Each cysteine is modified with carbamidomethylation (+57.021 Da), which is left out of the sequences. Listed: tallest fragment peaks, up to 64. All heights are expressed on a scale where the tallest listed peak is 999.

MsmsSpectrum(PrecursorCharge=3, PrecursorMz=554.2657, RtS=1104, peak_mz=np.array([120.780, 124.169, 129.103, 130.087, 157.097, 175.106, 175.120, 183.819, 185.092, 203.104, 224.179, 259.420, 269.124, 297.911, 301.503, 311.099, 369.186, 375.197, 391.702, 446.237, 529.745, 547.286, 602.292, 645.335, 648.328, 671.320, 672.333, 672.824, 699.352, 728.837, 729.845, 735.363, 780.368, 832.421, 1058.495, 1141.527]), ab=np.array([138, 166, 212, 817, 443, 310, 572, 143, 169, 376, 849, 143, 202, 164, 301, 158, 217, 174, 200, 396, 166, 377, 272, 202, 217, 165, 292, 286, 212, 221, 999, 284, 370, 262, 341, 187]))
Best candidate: TTDERPEPSTTAAER
Confidence: near certain
Lower-ranked matches: none
Modified residues: none | Elemental formula: C66H109N21O29 | Monoisotopic mass: 1659.7700 Da | Matched intensity: 47%
Fragment matches:
729.845: y13^2
175.120: y1
446.237: y4
547.286: y5
203.104: b2
780.368: y14^2
1058.495: y10
175.106: a2
672.333: y12^2
735.363: y7
832.421: y8
648.328: y6
375.197: y3
185.092: b2-H2O

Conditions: Sample organism: Streptomyces peucetius subsp. caesius. The digesting enzyme was trypsin. How were the spectra acquired? On Q Exactive HF, using HCD.